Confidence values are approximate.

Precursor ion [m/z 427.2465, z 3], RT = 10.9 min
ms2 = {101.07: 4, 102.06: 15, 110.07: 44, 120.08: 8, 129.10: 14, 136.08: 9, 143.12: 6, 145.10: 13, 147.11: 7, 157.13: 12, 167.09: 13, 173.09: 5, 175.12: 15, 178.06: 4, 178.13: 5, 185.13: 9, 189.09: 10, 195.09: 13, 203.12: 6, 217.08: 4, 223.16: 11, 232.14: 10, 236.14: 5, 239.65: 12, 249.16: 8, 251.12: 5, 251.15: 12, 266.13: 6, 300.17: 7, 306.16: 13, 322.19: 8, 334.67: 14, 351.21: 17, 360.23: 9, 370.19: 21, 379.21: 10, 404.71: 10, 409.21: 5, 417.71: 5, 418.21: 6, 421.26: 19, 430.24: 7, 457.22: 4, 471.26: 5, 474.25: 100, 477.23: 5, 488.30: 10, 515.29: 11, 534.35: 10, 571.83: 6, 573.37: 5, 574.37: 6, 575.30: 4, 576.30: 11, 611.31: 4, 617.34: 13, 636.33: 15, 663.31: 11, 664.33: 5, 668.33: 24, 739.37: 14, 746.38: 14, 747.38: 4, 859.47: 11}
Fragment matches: y1 +R 175.12, y2 +G 232.14, y3 +K 360.23, y4 +Q 488.30, y5 +E 617.34, y6 +E 746.38, y7 +L 859.47, y7++ 430.24, y9++ +AV 515.29, y10++ +L 571.83, b2 +HL 251.15, b3 +A 322.19, b4 +V 421.26, b5 +L 534.35, y4-NH3 471.26, y4-NH3++ 236.14, y5-H2O++ 300.17, a2 223.16, Q immonium 101.07, E immonium 102.06, H immonium 110.07
Best match: HLAVLEEQKGR (confidence 99%)
Modified residues: none
Calculated mass: 1278.7044 Da
Error: +10.3 ppm
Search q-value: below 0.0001
Source protein: histidine kinase (DVU_0013, Q72G47)
Measured neutral mass: 1278.718 Da
Residues the ladder does not order: none

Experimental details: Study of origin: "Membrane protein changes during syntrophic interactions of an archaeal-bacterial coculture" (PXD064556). Organisms in this study: Nitratidesulfovibrio vulgaris str. Hildenborough and Methanococcus maripaludis S2. Sample details: material: whole cells; medium: CCMA medium, anaerobic, 37 °C; time: stationary phase. The digestion used trypsin. Acquisition: HCD on Orbitrap Exploris 480.